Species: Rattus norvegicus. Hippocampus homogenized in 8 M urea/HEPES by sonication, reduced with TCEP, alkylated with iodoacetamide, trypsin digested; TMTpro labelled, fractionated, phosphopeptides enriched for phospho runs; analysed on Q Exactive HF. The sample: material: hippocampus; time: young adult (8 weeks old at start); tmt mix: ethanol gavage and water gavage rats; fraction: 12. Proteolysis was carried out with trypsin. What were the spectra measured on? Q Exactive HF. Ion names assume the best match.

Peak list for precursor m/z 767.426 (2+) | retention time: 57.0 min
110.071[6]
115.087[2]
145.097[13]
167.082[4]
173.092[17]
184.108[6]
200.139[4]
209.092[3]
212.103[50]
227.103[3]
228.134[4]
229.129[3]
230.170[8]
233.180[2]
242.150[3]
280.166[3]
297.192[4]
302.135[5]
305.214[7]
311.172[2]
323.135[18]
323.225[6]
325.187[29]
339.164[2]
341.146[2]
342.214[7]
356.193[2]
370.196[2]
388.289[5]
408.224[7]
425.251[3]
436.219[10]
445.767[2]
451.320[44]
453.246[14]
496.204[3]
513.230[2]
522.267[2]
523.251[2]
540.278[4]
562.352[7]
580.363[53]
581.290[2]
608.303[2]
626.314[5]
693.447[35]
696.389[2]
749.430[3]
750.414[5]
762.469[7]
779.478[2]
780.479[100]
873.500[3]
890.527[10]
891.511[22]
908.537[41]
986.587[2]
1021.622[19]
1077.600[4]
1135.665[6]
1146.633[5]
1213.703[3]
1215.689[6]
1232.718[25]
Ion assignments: 451.320 y1 | 580.363 y2 | 693.447 y3 | 780.479 y4 | 908.537 y5 | 1021.622 y6 | 1135.665 y7 | 1232.718 y8 | 173.092 b2 | 302.135 b3 | 513.230 b5 | 626.314 b6 | 562.352 y2-H2O | 762.469 y4-H2O | 890.527 y5-H2O | 891.511 y5-NH3 | 445.767 y5-H2O++ | 1215.689 y8-NH3 | 496.204 b5-NH3 | 608.303 b6-H2O | 145.097 a2 | 184.108 PN-CO internal | 200.139 NL-CO internal | 209.092 EP-H2O internal | 212.103 PN internal | 227.103 EP internal | 228.134 NL internal | 242.150 LQ internal | 323.135 EPN-H2O internal | 325.187 PNL internal | 341.146 EPN internal | 356.193 NLQ internal | 453.246 PNLQ internal | 540.278 PNLQS internal | 305.214 tag ion
Likeliest peptide: TAEPNLQSLEK[+304.2071] - 0.99
Modifications: a TMTpro tag on K11; Monoisotopic mass: 1532.8371 Da; Backbone bonds with an ion: 9 of 10; Protein match: Protein tweety homolog (Ttyh3, A0A0G2K0W3); Organism: Rattus norvegicus; Precursor neutral mass: 1532.837 Da; Stretches of unproven order: T1-A2